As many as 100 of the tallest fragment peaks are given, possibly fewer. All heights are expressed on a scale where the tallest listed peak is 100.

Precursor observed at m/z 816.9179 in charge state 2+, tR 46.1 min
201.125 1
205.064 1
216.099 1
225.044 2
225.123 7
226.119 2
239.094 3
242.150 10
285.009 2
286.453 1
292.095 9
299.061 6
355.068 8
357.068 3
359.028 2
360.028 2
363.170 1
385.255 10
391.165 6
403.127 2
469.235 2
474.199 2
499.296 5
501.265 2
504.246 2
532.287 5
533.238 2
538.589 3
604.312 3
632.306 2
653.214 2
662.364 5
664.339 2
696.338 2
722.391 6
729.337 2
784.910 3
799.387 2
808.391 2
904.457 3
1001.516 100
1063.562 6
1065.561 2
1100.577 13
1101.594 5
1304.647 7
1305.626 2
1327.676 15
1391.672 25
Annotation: GM[+15.9949] internal at 205.064, QS internal at 216.099, b2-17 at 225.123, b2 at 242.150, SGM[+15.9949] internal at 292.095, y3 at 385.255, SGM[+15.9949]V internal at 391.165, y4 at 499.296, y8^2 at 501.265, b5 at 533.238, a6 at 604.312, b6 at 632.306, y5 at 662.364, y12-64^2 at 664.339, y12^2 at 696.338, p-64^2 at 784.910, p-17^2 at 808.391, y7 at 904.457, y8 at 1001.516, y9 at 1100.577, y11 at 1304.647, y12-64 at 1327.676, y12 at 1391.672
Call: LQSGM[+15.9949]VPNQYNPLR 0.99
Modifications: oxidation on M5; Elemental formula: C70H113N21O22S; Precursor error: +7.5 ppm; Share of listed intensity explained: 76%; Cleavages seen: 8 of 13; Source protein: Neurogenic locus notch homolog protein 1 (NOTCH1, P46531); Residues: 2314-2327; Measured neutral mass: 1631.821 Da; Order taken from the database: L1-Q2, G4-M5, N8-Q9, P12-R14

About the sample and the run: The sample was obtained from Homo sapiens. Sample conditions: material: exosomes (extracellular vesicles) from AML blasts; clinical group: acute myeloid leukemia; method: LC-MS/MS, Q Exactive. Proteolytic enzyme: trypsin. For these spectra the fragmentation method was HCD.